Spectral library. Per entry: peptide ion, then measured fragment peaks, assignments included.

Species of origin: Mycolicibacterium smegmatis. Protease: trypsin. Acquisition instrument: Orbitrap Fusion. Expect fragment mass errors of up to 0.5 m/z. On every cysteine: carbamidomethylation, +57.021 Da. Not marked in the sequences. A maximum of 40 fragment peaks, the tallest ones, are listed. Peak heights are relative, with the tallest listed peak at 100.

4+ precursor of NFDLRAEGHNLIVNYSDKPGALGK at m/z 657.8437
Ion at 129.1, int. 100 y1-18
Ion at 130.1, int. 51
Ion at 136.1, int. 72 imm(Y)
Ion at 147.0, int. 25 y1
Ion at 175.1, int. 25
Ion at 204.1, int. 42 y2
Ion at 226.1, int. 31
Ion at 234.1, int. 48 a2
Ion at 271.9, int. 25 y6^2
Ion at 283.2, int. 27
Ion at 311.1, int. 60
Ion at 312.2, int. 38
Ion at 447.3, int. 26
Ion at 503.9, int. 48
Ion at 507.0, int. 34
Ion at 520.7, int. 36 b9^2
Ion at 525.5, int. 25 y6-17
Ion at 542.3, int. 98 y6
Ion at 569.4, int. 48
Ion at 575.5, int. 34 y11^2
Ion at 577.7, int. 82 b10^2
Ion at 578.4, int. 75
Ion at 625.8, int. 43
Ion at 634.3, int. 74 b11^2
Ion at 635.1, int. 71
Ion at 654.0, int. 52
Ion at 673.3, int. 35
Ion at 691.2, int. 43 b12^2
Ion at 739.1, int. 35
Ion at 741.0, int. 33
Ion at 785.4, int. 30 y8
Ion at 795.2, int. 27 y15^2
Ion at 797.3, int. 34 b14^2
Ion at 859.5, int. 65
Ion at 872.6, int. 29 y9
Ion at 903.5, int. 30 b8
Ion at 958.5, int. 29
Ion at 1003.6, int. 36
Ion at 1004.5, int. 41
Ion at 1144.6, int. 44
Certainty: very strong

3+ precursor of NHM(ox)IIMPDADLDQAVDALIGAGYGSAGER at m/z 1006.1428
Ion at 136.1, int. 19 imm(Y)
Ion at 175.1, int. 26 y1
Ion at 185.1, int. 14
Ion at 244.1, int. 14
Ion at 252.1, int. 15 b2
Ion at 265.1, int. 16
Ion at 286.2, int. 12 y2-18
Ion at 293.1, int. 22
Ion at 374.3, int. 15
Ion at 399.2, int. 38 b3
Ion at 512.3, int. 25 b4
Ion at 519.3, int. 13 y5
Ion at 530.3, int. 14
Ion at 576.4, int. 21 y6
Ion at 625.4, int. 30 b5
Ion at 626.4, int. 14 b5+i
Ion at 627.3, int. 16
Ion at 683.5, int. 24
Ion at 739.4, int. 16 y7
Ion at 755.4, int. 16
Ion at 756.4, int. 51 b6
Ion at 757.3, int. 25 b6+i
Ion at 758.4, int. 14
Ion at 791.7, int. 40 b14^2
Ion at 796.4, int. 45 y8
Ion at 797.4, int. 16 y8+i
Ion at 826.4, int. 14
Ion at 867.5, int. 20 y9
Ion at 868.5, int. 17
Ion at 903.5, int. 15
Ion at 904.5, int. 13
Ion at 924.4, int. 100 y10
Ion at 925.5, int. 56 y10+i
Ion at 926.5, int. 14
Ion at 934.5, int. 13
Ion at 1037.6, int. 50 y11
Ion at 1038.5, int. 23 y11+i
Ion at 1150.6, int. 21 y12
Ion at 1221.7, int. 13 y13
Ion at 1336.7, int. 13 y14
Certainty: very strong

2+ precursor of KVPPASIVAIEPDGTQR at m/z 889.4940
Ion at 120.2, int. 3
Ion at 129.1, int. 11
Ion at 130.1, int. 3
Ion at 136.1, int. 4
Ion at 147.1, int. 4
Ion at 175.2, int. 9 y1
Ion at 201.2, int. 4
Ion at 204.1, int. 6
Ion at 219.2, int. 8
Ion at 221.1, int. 3
Ion at 247.1, int. 7
Ion at 266.2, int. 5
Ion at 304.2, int. 4
Ion at 353.2, int. 5
Ion at 367.2, int. 10
Ion at 376.1, int. 8
Ion at 438.3, int. 4
Ion at 448.2, int. 5
Ion at 461.3, int. 14 y4
Ion at 466.3, int. 5
Ion at 514.3, int. 7
Ion at 565.4, int. 7
Ion at 643.3, int. 5
Ion at 673.4, int. 9 y6
Ion at 767.4, int. 4
Ion at 776.3, int. 100 y15^2
Ion at 777.4, int. 6
Ion at 802.4, int. 8 y7
Ion at 834.9, int. 6
Ion at 905.5, int. 5
Ion at 911.1, int. 9
Ion at 912.3, int. 4
Ion at 915.4, int. 5 y8
Ion at 927.0, int. 6
Ion at 948.5, int. 4
Ion at 986.6, int. 14 y9
Ion at 987.5, int. 8 y9+i
Ion at 1048.5, int. 5
Ion at 1085.6, int. 9 y10
Ion at 1086.6, int. 4 y10+i
Certainty: very strong

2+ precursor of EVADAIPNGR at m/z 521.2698
Ion at 129.1, int. 38
Ion at 130.2, int. 24
Ion at 149.0, int. 60
Ion at 151.0, int. 26
Ion at 159.1, int. 26
Ion at 167.1, int. 23
Ion at 169.0, int. 20
Ion at 175.1, int. 49 y1
Ion at 183.1, int. 39
Ion at 187.1, int. 21
Ion at 199.1, int. 29
Ion at 201.1, int. 59 a2
Ion at 215.2, int. 20 y2-17
Ion at 221.2, int. 20
Ion at 223.1, int. 38
Ion at 225.0, int. 25
Ion at 227.2, int. 21
Ion at 232.1, int. 36 y2
Ion at 281.1, int. 81
Ion at 283.0, int. 75
Ion at 299.0, int. 79
Ion at 300.1, int. 42
Ion at 301.1, int. 100
Ion at 314.3, int. 40 y6^2
Ion at 328.4, int. 53
Ion at 347.0, int. 49
Ion at 397.2, int. 26 b4-18
Ion at 414.3, int. 43
Ion at 415.1, int. 19
Ion at 417.1, int. 44
Ion at 443.3, int. 78 y4
Ion at 444.3, int. 20 y4+i
Ion at 461.2, int. 18
Ion at 601.3, int. 20
Ion at 621.3, int. 22
Ion at 627.4, int. 31 y6
Ion at 655.4, int. 17
Ion at 712.4, int. 23
Ion at 742.3, int. 26 y7
Ion at 813.5, int. 36 y8
Certainty: very strong